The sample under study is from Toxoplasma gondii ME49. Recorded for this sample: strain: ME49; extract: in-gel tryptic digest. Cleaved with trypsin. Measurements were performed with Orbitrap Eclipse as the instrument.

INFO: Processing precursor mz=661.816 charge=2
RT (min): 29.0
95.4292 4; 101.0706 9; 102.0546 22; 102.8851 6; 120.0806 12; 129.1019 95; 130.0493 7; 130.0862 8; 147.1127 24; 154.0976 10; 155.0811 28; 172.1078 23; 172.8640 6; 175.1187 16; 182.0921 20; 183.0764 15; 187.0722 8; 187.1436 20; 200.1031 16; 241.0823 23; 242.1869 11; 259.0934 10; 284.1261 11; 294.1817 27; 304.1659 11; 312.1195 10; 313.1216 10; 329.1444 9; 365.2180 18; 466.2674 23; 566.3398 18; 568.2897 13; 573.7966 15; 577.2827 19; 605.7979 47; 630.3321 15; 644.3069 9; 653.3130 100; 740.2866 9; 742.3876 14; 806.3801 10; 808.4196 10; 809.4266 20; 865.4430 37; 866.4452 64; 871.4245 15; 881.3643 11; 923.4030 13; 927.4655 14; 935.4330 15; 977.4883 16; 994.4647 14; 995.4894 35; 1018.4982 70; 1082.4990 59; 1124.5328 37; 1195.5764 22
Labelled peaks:
| m/z | ion |
|---|---|
| 147.1127 | y1 |
| 294.1817 | y2 |
| 365.2180 | y3 |
| 466.2674 | y4 |
| 808.4196 | y8 |
| 865.4430 | y9 |
| 200.1031 | b2 |
| 329.1444 | b3 |
| 129.1019 | y1-H2O |
| 130.0862 | y1-NH3 |
| 182.0921 | b2-H2O |
| 183.0764 | b2-NH3 |
| 312.1195 | b3-NH3 |
| 740.2866 | b8-H2O |
| 101.0706 | a1 |
| 172.1078 | a2 |
| 102.0546 | Imm-E |
| 120.0806 | Imm-F |
Plausible peptides: {"QAEEGGGEVTAFK": "secure, 99%"}
Calculated mass: 1321.6150 Da | Backbone bonds with an ion: 8 of 12 | Protein: AT hook motif-containing protein (TGME49_309250, S8ESA1) | Position in protein: 1967-1979 | Organism: Toxoplasma gondii | Stretches of unproven order: Q1-A2, G6-V9